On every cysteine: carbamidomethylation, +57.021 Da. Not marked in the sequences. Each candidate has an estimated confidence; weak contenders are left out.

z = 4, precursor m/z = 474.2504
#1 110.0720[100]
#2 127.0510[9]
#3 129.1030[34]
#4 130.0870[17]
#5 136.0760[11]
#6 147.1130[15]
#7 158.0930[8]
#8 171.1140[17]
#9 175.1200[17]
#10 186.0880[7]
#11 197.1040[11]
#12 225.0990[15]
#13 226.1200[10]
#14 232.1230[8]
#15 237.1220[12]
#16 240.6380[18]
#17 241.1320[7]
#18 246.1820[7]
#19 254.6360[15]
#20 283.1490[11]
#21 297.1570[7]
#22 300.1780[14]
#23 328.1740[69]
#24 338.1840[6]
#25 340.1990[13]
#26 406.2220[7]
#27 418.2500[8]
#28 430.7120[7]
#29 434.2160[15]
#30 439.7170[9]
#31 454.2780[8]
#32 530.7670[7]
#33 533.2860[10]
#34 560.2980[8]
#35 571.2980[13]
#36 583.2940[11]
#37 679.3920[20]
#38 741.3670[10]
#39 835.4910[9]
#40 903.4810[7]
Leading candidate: RGNPTGASHLSHPQAHVK - 0.99
Chemical formula: C80H128N30O24 | Matched intensity: 74% | Bond coverage: 9 of 17 | Neutral mass: 1892.972 Da | Residues the ladder does not order: R1-N3, P4-G6, A7-S8, S11-H12, P13-Q14, A15-H16
Ion assignments: [(147.11, "y1+"), (246.18, "y2+"), (454.28, "y4+"), (679.39, "y6+"), (340.20, "y6++"), (903.48, "y8+"), (328.17, "b3+"), (583.29, "b6+"), (741.37, "b8+"), (439.72, "b9++"), (129.10, "y1-H2O+"), (130.09, "y1-NH3+"), (197.10, "b2-NH3+"), (254.64, "b5-H2O++"), (283.15, "b6-H2O++"), (430.71, "b9-H2O++"), (530.77, "b11-H2O++"), (300.18, "a3+"), (225.10, "internal-SH"), (226.12, "internal-PQ"), (297.16, "internal-PQA"), (338.18, "internal-SHL"), (434.22, "internal-HPQA"), (533.29, "internal-PQAHV"), (110.07, "immonium H")]

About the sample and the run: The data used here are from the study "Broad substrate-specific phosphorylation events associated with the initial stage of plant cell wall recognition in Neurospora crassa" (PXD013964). The sample comes from Neurospora crassa. Sample details: strain: FGSC 2489; genotype: wild type; medium: Vogel's salts, pre-grown on 2% sucrose; treatment: cellobiose; dose: 0.5%; time: 2 minute. The peptides result from digestion with trypsin. The mass spectrometer used for acquisition was Q Exactive.